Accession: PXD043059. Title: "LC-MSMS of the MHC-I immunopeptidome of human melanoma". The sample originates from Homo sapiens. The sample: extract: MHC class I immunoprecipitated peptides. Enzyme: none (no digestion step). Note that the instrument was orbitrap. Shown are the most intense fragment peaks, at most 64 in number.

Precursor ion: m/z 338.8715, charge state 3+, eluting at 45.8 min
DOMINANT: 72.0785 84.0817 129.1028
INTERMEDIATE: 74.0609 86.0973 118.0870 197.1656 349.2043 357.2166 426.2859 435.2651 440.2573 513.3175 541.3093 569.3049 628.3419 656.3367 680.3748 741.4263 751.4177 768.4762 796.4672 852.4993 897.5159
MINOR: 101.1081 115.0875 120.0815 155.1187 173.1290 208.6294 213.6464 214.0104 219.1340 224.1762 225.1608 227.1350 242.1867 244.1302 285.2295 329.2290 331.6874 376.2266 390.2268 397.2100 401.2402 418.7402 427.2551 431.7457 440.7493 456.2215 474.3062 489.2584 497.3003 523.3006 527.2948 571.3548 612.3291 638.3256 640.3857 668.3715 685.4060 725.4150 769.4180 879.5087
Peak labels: 118.0870 [y1 +V], 219.1340 [y2 +T], 474.3062 [y4 +RV], 571.3548 [y5 +P], 242.1867 [b2 +KL], 357.2166 [b3 +D], 349.2043 [b6 2+ +SPR], 796.4672 [b7 +V], 897.5159 [b8 +T], 640.3857 [y6-H2O], 224.1762 [b2-H2O], 225.1608 [b2-NH3], 680.3748 [b6-NH3], 390.2268 [b7-NH3 2+], 879.5087 [b8-H2O], 440.2573 [b8-H2O 2+], 440.7493 [b8-NH3 2+], 101.1081 [a1], 768.4762 [a7], 456.2215 [int DSPR], 74.0609 [Imm-T], 84.0817 [Imm-K-NH3], 86.0973 [Imm-L/I]
Top hit: KLDSPRVTV
Estimated confidence: confident
Not ruled out: n/a
Modified residues: none; Formula: C44H79N13O14; Mass error: +5.6 ppm; Bond coverage: 7 of 8; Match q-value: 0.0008; Protein match: Protein-lysine N-methyltransferase EEF2KMT (EEF2KMT, Q96G04); Residues: 215-223; Species: Homo sapiens; Observed mass: 1013.593 Da